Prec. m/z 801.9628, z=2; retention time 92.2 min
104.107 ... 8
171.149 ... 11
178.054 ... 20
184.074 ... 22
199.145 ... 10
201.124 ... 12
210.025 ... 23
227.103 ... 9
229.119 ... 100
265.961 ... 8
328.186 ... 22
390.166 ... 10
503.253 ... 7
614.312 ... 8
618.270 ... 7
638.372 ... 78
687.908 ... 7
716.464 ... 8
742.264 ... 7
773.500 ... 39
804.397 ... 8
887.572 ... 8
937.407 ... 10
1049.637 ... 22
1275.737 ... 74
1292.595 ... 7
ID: VEVPEYLGPLLFVK 90%
Modified residues: none | Monoisotopic mass: 1601.9069 Da | Precursor mass error: +2.6 ppm | Share of listed intensity explained: 71% | Cleavages seen: 5 of 13 | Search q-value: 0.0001 | Source protein: Polyunsaturated fatty acid lipoxygenase ALOX15 (ALOX15, P16050) | Position in protein: 51-64 | Species: Homo sapiens | Order taken from the database: V1-E2, P4-E5, Y6-L7, P9-K14
Fragment assignments: a2 at 201.124, int(PE) at 227.103, b2 at 229.119, b3 at 328.186, int(PEY) at 390.166, int(PEYL) at 503.253, y11^2 at 638.372, y12^2 at 687.908, y6 at 716.464, y7 at 773.500, y9 at 1049.637, y11 at 1275.737

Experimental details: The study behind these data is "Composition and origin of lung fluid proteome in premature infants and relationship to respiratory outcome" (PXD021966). Species of origin: Homo sapiens. Recorded for this sample: material: tracheal aspirate; clinical group: intubated premature infant with lung injury. The proteins were cleaved with trypsin. MS/MS on Q Exactive, fragmentation by HCD.